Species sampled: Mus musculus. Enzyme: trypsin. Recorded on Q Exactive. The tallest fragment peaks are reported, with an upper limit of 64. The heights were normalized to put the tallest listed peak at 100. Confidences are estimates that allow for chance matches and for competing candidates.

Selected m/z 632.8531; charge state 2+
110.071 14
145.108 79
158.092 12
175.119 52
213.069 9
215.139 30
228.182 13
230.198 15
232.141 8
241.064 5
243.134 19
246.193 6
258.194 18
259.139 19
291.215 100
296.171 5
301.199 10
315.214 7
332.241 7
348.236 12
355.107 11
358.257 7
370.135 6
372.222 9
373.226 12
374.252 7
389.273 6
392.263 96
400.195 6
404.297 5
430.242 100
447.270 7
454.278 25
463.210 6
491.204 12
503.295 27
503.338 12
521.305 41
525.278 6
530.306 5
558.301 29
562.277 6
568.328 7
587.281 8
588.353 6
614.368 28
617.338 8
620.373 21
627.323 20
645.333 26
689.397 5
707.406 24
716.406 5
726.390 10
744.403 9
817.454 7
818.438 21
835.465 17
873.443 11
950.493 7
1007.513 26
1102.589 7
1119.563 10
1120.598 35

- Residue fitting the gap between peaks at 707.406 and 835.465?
  It works out to 128.059, which fits glutamine (Q) (residue mass 128.059).

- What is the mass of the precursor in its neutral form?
  Computed: 1263.692 Da. Method: (m/z − 1.00728) × 2.

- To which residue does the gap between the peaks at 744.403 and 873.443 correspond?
  The two peaks differ by 129.040; this matches glutamate (E), residue mass 129.043.

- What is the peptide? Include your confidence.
  1. [+144.1021]-LGDQSVETK[+144.1021], probability 99%

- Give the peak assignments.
  cleaved tag: 145.11
a1: 230.20
b1: 258.19
y1: 291.22
b2: 315.21
y2-H2O: 374.25
y2: 392.26
b3: 430.24
y3-H2O: 503.30
y3: 521.31
a4: 530.31
b4: 558.30
a5: 617.34
y4: 620.37
b5-H2O: 627.32
b5: 645.33
y5-H2O: 689.40
y5: 707.41
a6: 716.41
b6-H2O: 726.39
b6: 744.40
y6-H2O: 817.45
y6-NH3: 818.44
y6: 835.47
b7: 873.44
y7: 950.49
y8: 1007.51